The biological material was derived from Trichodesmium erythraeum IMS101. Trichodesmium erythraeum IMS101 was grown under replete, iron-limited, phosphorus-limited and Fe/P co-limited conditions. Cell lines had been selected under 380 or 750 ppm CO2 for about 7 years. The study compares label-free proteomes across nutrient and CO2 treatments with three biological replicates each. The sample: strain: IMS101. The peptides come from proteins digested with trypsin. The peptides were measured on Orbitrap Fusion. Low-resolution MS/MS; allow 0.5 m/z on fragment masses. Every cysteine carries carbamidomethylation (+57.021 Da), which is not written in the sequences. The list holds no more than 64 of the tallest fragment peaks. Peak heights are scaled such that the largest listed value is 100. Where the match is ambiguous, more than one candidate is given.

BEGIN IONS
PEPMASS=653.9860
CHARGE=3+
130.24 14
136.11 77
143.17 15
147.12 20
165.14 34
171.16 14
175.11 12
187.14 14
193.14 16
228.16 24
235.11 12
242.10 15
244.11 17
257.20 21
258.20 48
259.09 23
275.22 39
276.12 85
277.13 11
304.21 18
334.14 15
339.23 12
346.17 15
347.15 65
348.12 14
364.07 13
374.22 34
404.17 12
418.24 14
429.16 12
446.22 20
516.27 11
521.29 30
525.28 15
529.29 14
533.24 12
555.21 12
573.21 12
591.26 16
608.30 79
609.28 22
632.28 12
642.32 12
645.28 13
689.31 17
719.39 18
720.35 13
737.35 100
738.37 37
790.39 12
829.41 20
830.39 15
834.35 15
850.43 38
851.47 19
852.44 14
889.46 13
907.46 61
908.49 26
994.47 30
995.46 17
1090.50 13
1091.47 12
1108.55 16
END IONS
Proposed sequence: FQAVGEGYNSGLESFVQK
ID confidence: 99%
Modifications: none; Formula: C88H130N22O29; Precursor mass error: -0.6 ppm; Intensity explained: 64%; Bond coverage: 15 of 17; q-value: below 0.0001; Protein: Stress protein (Tery_5062, Q10UV8); Residues: 170-187; Neutral mass: 1958.936 Da; Residues whose order the peaks leave open: F1-Q2, G5-E6
Fragment annotation: 136.11 = imm(Y) | 147.12 = y1 | 258.20 = b2-H2O or y2-NH3 | 275.22 = y2 | 276.12 = b2 | 347.15 = b3 | 374.22 = y3 | 418.24 = a4 | 429.16 = b4-NH3 | 446.22 = b4 | 521.29 = y4 | 591.26 = y5-NH3 | 608.30 = y5 | 609.28 = y5 M+1 | 632.28 = b6 | 689.31 = b7 | 719.39 = y6-H2O | 737.35 = y6 | 738.37 = y6 M+1 | 850.43 = y7 | 851.47 = y7 M+1 | 889.46 = y8-H2O | 907.46 = y8 | 908.49 = y8 M+1 | 994.47 = y9 | 995.46 = y9 M+1 | 1090.50 = y10-H2O | 1108.55 = y10